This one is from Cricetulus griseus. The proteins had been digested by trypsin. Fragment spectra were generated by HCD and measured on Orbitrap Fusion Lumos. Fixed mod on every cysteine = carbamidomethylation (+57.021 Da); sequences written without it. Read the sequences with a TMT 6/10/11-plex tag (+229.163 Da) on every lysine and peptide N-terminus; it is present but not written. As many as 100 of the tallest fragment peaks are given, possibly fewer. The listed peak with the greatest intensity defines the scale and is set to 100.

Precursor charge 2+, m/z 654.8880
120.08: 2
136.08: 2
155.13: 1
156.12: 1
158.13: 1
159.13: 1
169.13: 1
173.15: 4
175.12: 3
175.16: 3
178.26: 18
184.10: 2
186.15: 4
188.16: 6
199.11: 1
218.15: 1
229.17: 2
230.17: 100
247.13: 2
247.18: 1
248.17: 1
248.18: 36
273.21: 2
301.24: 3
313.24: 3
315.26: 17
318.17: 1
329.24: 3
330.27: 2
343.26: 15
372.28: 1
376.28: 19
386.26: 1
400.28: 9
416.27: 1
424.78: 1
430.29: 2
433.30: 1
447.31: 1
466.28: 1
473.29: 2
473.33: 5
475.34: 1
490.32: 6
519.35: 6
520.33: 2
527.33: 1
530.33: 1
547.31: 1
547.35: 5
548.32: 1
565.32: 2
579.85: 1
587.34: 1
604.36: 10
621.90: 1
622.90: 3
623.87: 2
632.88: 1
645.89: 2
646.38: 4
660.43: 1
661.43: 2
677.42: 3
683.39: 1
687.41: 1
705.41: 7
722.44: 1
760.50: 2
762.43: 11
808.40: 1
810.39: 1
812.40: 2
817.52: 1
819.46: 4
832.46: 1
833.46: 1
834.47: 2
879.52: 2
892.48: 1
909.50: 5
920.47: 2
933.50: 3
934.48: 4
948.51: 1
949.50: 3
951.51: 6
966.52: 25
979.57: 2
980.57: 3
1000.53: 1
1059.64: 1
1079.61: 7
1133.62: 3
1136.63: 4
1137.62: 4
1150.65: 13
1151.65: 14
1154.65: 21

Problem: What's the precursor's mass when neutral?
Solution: First m/z − 1.00728, then × 2: 1307.761 Da.

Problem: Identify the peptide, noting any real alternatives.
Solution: IGFGTNNK (confidence 0.99)

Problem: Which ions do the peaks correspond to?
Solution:
  230.17 cleaved tag
  966.52 y7
  376.28 y1
  315.26 a1
  343.26 b1
  762.43 y5
  604.36 b4
  400.28 b2
  705.41 b5
  519.35 a3
  490.32 y2
  547.35 b3
  909.50 y6
  646.38 prec-NH3++
  819.46 b6
  933.50 b7
  677.42 a5
  949.50 y7-NH3
  120.08 Imm-F
  645.89 prec-H2O++
  473.29 y2-NH3
  892.48 y6-NH3
  587.34 y3-NH3
  948.51 y7-H2O
  372.28 a2
  687.41 b5-H2O